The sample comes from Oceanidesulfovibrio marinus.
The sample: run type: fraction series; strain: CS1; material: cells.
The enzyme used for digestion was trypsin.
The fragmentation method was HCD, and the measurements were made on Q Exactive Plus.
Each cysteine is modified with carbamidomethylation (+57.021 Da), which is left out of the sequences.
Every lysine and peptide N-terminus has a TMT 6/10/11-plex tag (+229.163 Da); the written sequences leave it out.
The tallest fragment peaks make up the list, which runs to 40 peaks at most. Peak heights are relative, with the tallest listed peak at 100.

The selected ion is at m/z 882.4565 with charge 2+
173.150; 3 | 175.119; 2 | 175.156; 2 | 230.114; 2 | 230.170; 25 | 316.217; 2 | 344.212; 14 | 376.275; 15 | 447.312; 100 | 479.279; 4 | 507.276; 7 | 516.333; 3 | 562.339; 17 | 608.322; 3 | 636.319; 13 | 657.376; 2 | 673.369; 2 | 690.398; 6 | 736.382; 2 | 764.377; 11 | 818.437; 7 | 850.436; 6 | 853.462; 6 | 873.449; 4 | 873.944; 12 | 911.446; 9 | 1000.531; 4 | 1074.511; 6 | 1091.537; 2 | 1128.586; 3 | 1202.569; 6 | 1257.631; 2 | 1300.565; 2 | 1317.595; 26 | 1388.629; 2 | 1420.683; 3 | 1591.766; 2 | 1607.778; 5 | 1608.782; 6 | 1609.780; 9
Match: NYEQFYQN(+0.98)AK [99%]
Modified residues: deamidation on N8 | Monoisotopic mass: 1762.8932 Da | Precursor mass error: +3.0 ppm | Order taken from the database: none
Peak annotations: 230.170 [whole tag], 316.217 [a1], 344.212 [b1], 376.275 [y1], 447.312 [y2], 479.279 [a2], 507.276 [b2], 562.339 [y3], 608.322 [a3], 636.319 [b3], 673.369 [y4-NH3], 690.398 [y4], 736.382 [a4], 764.377 [b4], 853.462 [y5], 873.449 [p-H2O++], 873.944 [p-NH3++], 911.446 [b5], 1000.531 [y6], 1074.511 [b6], 1128.586 [y7], 1202.569 [b7], 1257.631 [y8], 1300.565 [b8-NH3], 1317.595 [b8], 1388.629 [b9], 1420.683 [y9]